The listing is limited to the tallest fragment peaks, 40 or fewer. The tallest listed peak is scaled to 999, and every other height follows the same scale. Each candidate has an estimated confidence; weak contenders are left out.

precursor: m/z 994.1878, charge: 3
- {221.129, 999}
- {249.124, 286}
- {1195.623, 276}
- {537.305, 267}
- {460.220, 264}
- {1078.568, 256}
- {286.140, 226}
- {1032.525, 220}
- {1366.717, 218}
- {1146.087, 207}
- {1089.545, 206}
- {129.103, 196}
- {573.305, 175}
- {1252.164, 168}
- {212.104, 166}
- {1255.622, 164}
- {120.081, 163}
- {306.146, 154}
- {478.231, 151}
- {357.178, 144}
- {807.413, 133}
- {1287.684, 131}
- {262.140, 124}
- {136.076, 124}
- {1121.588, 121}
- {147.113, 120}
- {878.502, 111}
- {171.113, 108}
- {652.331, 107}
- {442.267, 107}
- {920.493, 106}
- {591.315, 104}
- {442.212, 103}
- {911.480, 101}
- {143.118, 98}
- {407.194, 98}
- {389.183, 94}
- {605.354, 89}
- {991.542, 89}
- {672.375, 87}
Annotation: 120.08: imm(F), 129.10: y1-H2O+, 147.11: y1+, 212.10: int. NP, 221.13: a2+, 249.12: b2+, 262.14: y2+, 306.15: b3+, 357.18: int. QDL, 389.18: b4-H2O+, 407.19: b4+, 460.22: b5-H2O+, 478.23: b5+, 537.31: y4+, 573.31: b6-H2O+, 591.32: b6+, 652.33: y5+, 672.38: b7-H2O+, 878.50: y7+, 911.48: y24+++, 1032.53: y17++, 1089.55: y18++, 1121.59: y9+, 1146.09: y19++, 1195.62: y20++, 1252.16: y21++, 1287.68: y22++, 1366.72: y24++
ID: TFGTAIVINPEKDKDMVQDLLDFKDK
Estimated confidence: 0.99
Modifications: none; Elemental formula: C133H214N32O43S; Monoisotopic mass: 2979.5263 Da; Mass error: +5.1 ppm; Intensity explained: 77%; Backbone bonds with an ion: 14 of 25; Organism: Homo sapiens; Order not shown by the fragments: T1-F2, P10-V17, Q18-D19, F23-K24

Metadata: The biological source of the sample is Homo sapiens. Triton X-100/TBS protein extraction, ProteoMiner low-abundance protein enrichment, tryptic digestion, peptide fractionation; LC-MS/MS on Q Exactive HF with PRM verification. Sample details: material: bladder tissue; method: LC-MS/MS, Q Exactive HF. The digest was prepared with trypsin. Ion dissociation was performed by HCD.